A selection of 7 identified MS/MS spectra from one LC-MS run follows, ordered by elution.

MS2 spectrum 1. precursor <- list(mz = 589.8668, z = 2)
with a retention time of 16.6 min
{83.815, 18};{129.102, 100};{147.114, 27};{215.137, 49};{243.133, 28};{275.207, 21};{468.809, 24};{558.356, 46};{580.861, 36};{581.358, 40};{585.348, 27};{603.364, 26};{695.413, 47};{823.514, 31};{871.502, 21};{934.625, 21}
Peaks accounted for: y1+ +K at 147.114; y2+ +K at 275.207; y5+ +PSV at 558.356; y6+ +H at 695.413; y7+ +K at 823.514; y8++ +L at 468.809; b2+ +EI at 243.133; y1-H2O+ at 129.102; b5-H2O+ at 603.364; a2+ at 215.137; p-H2O++ at 580.861; p-NH3++ at 581.358
Candidate sequences:
1) EILKHPSVKK (99%)
Bond coverage: 6 of 9 | Neutral mass: 1177.719 Da | Residues whose order the peaks leave open: E1-I2, P6-V8

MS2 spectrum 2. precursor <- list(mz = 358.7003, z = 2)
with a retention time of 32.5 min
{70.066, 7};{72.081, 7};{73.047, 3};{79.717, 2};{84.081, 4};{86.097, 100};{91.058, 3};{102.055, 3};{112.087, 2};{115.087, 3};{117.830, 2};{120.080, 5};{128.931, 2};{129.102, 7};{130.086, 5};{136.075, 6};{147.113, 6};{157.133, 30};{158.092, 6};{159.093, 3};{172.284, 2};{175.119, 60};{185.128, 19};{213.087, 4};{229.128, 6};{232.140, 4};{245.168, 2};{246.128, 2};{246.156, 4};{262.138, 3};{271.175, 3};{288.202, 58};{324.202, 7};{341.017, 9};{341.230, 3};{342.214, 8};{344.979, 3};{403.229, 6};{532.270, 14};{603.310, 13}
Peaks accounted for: y1+ +K at 147.113; y5+ at 532.270; y6+ +A at 603.310; b2+ +LA at 185.128; y1-H2O+ at 129.102; y1-NH3+ at 130.086; a2+ at 157.133; a3+ at 271.175; K-NH3 immonium at 84.081; L/I immonium at 86.097; E immonium at 102.055
Candidate sequences:
1) LANAEAK (90%)
Bond coverage: 3 of 6 | Neutral mass: 715.386 Da | Residues whose order the peaks leave open: N3-A6

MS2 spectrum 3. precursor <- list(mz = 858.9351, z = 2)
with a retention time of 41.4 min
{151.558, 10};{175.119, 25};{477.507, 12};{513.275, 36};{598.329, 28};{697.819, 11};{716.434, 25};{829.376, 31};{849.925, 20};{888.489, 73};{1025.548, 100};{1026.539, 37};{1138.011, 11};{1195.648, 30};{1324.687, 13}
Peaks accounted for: y1+ +R at 175.119; y6+ at 716.434; y8+ +GD at 888.489; y9+ +H at 1025.548; y9++ at 513.275; y11+ +GI at 1195.648; y11++ at 598.329; y12+ +E at 1324.687; b8+ at 829.376; p-H2O++ at 849.925
Candidate sequences:
1) GYTAEGIHGDLTQAKR (90%)
Bond coverage: 6 of 15 | Neutral mass: 1715.856 Da | Residues whose order the peaks leave open: G1-A4, G6-I7, G9-D10, L11-K15

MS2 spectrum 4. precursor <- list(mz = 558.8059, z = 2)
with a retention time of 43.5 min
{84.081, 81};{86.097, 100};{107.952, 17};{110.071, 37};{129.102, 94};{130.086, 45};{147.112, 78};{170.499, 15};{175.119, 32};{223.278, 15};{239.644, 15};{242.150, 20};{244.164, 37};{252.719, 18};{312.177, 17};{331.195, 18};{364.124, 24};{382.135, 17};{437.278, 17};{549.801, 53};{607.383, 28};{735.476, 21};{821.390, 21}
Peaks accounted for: y1+ +K at 147.112; y5+ at 607.383; y6+ +K at 735.476; b3+ +EDH at 382.135; y1-H2O+ at 129.102; y1-NH3+ at 130.086; b3-H2O+ at 364.124; p-H2O++ at 549.801; K-NH3 immonium at 84.081; L/I immonium at 86.097; H immonium at 110.071
Candidate sequences:
1) EDHKFSLLK (90%)
Bond coverage: 3 of 8 | Neutral mass: 1115.597 Da | Residues whose order the peaks leave open: E1-H3, F5-L8

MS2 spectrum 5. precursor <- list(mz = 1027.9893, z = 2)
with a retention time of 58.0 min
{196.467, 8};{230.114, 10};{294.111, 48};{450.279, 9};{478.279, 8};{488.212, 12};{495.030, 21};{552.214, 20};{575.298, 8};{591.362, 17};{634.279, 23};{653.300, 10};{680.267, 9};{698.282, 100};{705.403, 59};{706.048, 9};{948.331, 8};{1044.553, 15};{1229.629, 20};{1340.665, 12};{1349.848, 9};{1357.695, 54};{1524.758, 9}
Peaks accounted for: y2+ +M(+15.99)Q at 294.111; y6+ at 698.282; b4+ at 478.279; b5+ +L at 591.362; b6+ +N at 705.403; b9+ +PNQ at 1044.553; b11+ +GQ at 1229.629; b12+ +Q at 1357.695; y2-CH4SO+ at 230.114; y6-CH4SO+ at 634.279; y6-H2O+ at 680.267; b12-NH3+ at 1340.665; b14-NH3+ at 1524.758; a4+ at 450.279; int(PSGYM(+15.99)) at 552.214; int(PNQGQQ) at 653.300
Candidate sequences:
1) ILNHLNPNQGQQPSGYM(+15.99)Q (90%)
Bond coverage: 7 of 17 | Neutral mass: 2053.964 Da | Residues whose order the peaks leave open: I1-H4, P7-Q9, G10-Q11, P13-Y16, M17-Q18

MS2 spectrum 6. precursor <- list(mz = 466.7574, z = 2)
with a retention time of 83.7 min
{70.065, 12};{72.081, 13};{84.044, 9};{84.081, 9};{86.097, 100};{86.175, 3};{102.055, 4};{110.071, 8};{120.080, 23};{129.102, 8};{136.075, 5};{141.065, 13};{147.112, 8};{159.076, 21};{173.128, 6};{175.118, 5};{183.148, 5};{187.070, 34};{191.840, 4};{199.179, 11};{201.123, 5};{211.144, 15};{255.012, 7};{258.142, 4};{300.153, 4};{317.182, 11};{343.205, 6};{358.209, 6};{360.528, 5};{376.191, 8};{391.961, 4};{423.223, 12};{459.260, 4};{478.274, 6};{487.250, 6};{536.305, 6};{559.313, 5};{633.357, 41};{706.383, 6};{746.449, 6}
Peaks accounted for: y1+ +K at 147.112; y3+ +FE at 423.223; y4+ +L at 536.305; y5+ +P at 633.357; y5++ at 317.182; b2+ +GE at 187.070; b3+ +L at 300.153; y1-H2O+ at 129.102; y2-H2O+ at 258.142; a2+ at 159.076; int(LP-CO) at 183.148; int(LP) at 211.144; int(PLF) at 358.209; int(PLFE) at 487.250; P immonium at 70.065; E-H2O immonium at 84.044; K-NH3 immonium at 84.081; L/I immonium at 86.097; E immonium at 102.055; F immonium at 120.080
Candidate sequences:
1) GELPLFEK (99%)
Bond coverage: 5 of 7 | Neutral mass: 931.500 Da | Residues whose order the peaks leave open: G1-E2, F6-E7

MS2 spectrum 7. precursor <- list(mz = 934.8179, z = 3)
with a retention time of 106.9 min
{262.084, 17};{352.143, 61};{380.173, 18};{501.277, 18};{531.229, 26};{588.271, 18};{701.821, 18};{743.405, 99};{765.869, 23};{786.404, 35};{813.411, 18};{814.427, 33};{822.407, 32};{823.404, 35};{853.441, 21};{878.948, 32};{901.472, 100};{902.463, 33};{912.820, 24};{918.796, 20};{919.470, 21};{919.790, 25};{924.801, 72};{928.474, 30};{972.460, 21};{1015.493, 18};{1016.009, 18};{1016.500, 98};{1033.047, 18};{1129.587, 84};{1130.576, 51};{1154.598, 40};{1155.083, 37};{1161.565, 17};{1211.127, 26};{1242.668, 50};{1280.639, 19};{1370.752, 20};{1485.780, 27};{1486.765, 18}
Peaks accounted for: y6+ at 743.405; y7+ +A at 814.427; y8+ +S at 901.472; y9+ +D at 1016.500; y10+ +L at 1129.587; y11+ +L at 1242.668; y12+ +K at 1370.752; y13+ +D at 1485.780; y20++ at 1154.598; y21++ +L at 1211.127; y22+++ +H at 853.441; y4-NH3+ at 501.277
Candidate sequences:
1) MLHLDENTHLIDKLLDSAPQTIER (90%)
Bond coverage: 11 of 23 | Neutral mass: 2801.432 Da | Residues whose order the peaks leave open: M1-L2, D5-I11, P19-R24

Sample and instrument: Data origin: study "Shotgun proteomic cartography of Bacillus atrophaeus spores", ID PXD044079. The sample originates from Bacillus atrophaeus ATCC 9372. Sample details: strain: ATCC 9372; material: spores; extract: SDS-PAGE single band, trypsin digest. Digestion enzyme: trypsin. Mass spectrometer used: Q Exactive HF.